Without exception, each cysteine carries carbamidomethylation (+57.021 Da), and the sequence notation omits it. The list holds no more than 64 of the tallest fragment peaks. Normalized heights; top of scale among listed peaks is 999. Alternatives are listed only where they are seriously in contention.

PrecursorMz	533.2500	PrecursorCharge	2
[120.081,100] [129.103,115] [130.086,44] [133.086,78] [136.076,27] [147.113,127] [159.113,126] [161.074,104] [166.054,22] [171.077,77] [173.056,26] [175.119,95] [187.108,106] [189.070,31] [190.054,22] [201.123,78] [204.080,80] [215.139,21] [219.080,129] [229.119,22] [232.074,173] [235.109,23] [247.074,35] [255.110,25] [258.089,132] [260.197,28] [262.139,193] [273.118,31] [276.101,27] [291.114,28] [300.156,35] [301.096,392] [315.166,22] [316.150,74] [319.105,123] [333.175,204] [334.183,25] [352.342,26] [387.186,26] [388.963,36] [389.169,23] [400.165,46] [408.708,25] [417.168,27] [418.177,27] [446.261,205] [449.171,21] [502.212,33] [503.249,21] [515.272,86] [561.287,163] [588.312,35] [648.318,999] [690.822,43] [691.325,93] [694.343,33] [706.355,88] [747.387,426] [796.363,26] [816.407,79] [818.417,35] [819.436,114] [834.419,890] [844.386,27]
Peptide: [Carbamyl]-GMSVSDLADK 99%
Formula: C42H72N12O18S | Calculated mass: 1064.4808 Da | Precursor mass error: +4.3 ppm | Share of listed intensity explained: 75% | Bond coverage: 8 of 9 | Species: Homo sapiens | Order taken from the database: G1-M2
Peaks accounted for: 129.103 (y1-18) | 130.086 (y1-17) | 147.113 (y1) | 159.113 (int. SV-28) | 187.108 (int. SV) | 201.123 (int. DL-28) | 204.080 (a2) | 219.080 (int. MS) | 229.119 (int. DL) | 232.074 (b2) | 262.139 (y2) | 291.114 (a3) | 300.156 (int. DLA) | 301.096 (b3-18) | 315.166 (y3-18) | 316.150 (y3-17) | 319.105 (b3) | 333.175 (y3) | 387.186 (int. SDLA) | 400.165 (b4-18) | 408.708 (y8-18(2+)) | 418.177 (b4) | 446.261 (y4) | 561.287 (y5) | 648.318 (y6) | 747.387 (y7) | 816.407 (y8-18) | 834.419 (y8)

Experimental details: The biological source of the sample is Homo sapiens. Recorded for this sample: run type: fraction series; strain: HEK293; material: cells; fraction: 03. The digesting enzyme was trypsin. Fragmented using HCD.